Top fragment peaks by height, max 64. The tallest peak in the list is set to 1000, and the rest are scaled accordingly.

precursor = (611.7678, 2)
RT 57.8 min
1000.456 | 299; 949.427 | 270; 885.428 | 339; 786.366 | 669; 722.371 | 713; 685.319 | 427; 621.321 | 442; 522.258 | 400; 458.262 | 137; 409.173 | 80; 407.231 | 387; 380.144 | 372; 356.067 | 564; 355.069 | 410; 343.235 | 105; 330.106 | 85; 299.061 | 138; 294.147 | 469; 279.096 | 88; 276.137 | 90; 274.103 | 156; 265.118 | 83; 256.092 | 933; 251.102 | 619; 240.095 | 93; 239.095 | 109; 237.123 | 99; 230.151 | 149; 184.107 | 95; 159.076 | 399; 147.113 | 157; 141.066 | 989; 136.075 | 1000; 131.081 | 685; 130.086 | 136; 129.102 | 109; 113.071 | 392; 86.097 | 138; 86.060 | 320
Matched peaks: {"y1": 147.113, "y2": 294.147, "y3": 407.231, "y4": 522.258, "y5": 685.319, "y6": 786.366, "y7": 949.427, "b2": 159.076, "b3": 274.103, "y1-18": 129.102, "y1-17": 130.086, "y2-64": 230.151, "y2-18": 276.137, "y3-64": 343.235, "y4-64": 458.262, "y5-64": 621.321, "y6-64": 722.371, "y7-64": 885.428, "y8-64": 1000.456, "b2-18": 141.066, "b3-18": 256.092, "a2": 131.081, "internal YT-28": 237.123, "internal DY-28": 251.102, "internal YT": 265.118, "internal DY": 279.096, "internal TDY": 380.144, "immonium L/I": 86.097, "immonium Y": 136.075}
Peptide candidates:
1. GTDYTYDLM[+15.9949]K (confidence 0.99)
PTMs: oxidation on M9 | Elemental formula: C53H79N11O20S | Mass error: -1.1 ppm | Bond coverage: 8 of 9 | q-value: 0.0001 | Protein match: Uncharacterized protein (CHLRE_12g503450v5, A8IJK6) | Protein's organism: Chlamydomonas reinhardtii | Measured neutral mass: 1221.521 Da | Stretches of unproven order: G1-T2

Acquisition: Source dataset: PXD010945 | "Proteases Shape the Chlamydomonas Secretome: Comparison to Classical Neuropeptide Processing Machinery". The sample derives from Chlamydomonas reinhardtii. Recorded for this sample: material: soluble secretome of mating gametes; extract: SDS-PAGE gel slice, tryptic digest. Peptides were produced with trypsin as the protease. Mass spectrometer: Orbitrap Fusion.